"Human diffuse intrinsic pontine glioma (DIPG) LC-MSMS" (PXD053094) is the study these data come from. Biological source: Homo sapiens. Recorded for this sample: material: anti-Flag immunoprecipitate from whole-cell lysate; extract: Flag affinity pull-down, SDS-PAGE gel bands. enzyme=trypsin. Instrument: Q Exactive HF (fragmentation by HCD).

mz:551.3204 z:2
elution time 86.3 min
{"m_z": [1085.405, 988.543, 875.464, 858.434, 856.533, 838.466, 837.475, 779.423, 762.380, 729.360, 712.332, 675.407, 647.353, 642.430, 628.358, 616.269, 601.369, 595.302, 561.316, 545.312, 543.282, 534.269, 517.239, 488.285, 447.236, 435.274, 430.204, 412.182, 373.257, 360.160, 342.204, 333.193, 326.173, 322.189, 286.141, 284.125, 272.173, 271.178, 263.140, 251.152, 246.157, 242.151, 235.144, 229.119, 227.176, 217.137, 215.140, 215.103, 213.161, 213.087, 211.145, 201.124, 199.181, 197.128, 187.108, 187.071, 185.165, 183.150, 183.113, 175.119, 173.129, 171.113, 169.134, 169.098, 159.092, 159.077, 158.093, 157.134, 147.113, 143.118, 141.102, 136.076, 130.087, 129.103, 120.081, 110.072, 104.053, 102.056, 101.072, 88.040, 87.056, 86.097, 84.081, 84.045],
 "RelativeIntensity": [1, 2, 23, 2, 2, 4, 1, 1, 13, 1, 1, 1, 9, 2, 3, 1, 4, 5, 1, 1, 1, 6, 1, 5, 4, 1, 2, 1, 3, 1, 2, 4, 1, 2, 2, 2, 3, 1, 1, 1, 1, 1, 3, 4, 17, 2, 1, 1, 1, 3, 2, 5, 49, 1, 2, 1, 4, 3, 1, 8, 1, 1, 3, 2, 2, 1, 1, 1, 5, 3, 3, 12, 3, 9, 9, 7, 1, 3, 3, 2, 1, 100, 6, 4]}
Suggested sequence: LIIDLSNWK
Chance of being right: 99%
Other contenders: none close
Formula: C52H84N12O14; Calculated mass: 1100.6230 Da; Error: +2.9 ppm; From protein: Mitogen-activated protein kinase 6 (MAPK6, Q16659); Protein's organism: Homo sapiens; Neutral mass: 1100.626 Da; Order not shown by the fragments: none
Fragment ions: 84.08 = Imm-K-NH3, 86.10 = Imm-L/I, 87.06 = Imm-N, 88.04 = Imm-D, 129.10 = y(1)-H2O, 130.09 = y(1)-NH3, 147.11 = y(1), 159.09 = Imm-W, 173.13 = internal-LS-CO, 183.11 = internal-LS-H2O, 199.18 = a(2), 201.12 = internal-LS, 227.18 = b(2), 229.12 = internal-ID, 333.19 = y(2), 342.20 = internal-IID, 447.24 = y(3), 517.24 = y(4)-NH3, 534.27 = y(4), 647.35 = y(5), 762.38 = y(6), 858.43 = y(7)-NH3, 875.46 = y(7), 988.54 = y(8)